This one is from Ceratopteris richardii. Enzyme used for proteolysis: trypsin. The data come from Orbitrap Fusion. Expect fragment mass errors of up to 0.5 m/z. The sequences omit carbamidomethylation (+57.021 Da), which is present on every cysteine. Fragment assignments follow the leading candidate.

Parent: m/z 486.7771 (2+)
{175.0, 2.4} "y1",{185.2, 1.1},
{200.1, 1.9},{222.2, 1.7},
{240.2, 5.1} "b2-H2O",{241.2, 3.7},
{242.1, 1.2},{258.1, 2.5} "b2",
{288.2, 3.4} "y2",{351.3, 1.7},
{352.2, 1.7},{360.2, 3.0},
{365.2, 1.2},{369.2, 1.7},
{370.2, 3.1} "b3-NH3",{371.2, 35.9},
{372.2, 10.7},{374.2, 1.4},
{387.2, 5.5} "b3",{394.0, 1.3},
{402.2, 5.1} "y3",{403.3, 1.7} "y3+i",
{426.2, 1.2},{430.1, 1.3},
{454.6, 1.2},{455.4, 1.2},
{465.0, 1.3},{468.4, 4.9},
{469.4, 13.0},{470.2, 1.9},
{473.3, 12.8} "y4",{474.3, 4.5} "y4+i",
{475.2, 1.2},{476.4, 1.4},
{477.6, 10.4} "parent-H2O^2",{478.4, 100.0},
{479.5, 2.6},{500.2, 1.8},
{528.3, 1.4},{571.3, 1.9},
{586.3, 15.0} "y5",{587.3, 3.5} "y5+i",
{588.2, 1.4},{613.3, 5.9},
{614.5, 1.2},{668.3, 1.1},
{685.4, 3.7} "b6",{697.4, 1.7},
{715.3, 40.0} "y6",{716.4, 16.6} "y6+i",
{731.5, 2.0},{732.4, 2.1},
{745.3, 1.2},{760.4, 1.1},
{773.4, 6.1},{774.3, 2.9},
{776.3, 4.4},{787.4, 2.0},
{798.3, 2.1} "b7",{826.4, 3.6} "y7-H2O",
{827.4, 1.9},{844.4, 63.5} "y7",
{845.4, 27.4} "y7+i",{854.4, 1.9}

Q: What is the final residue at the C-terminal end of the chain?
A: The residue is arginine (R).

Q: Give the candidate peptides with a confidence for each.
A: KEELANLR 0.99

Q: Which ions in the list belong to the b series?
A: b2, b3, b6 and b7.

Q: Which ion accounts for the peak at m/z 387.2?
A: Ion b3 is the peak at m/z 387.2: the first 3 residues (KEE), charge 1+.

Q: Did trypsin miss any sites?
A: 1, on the C-terminal side of K1.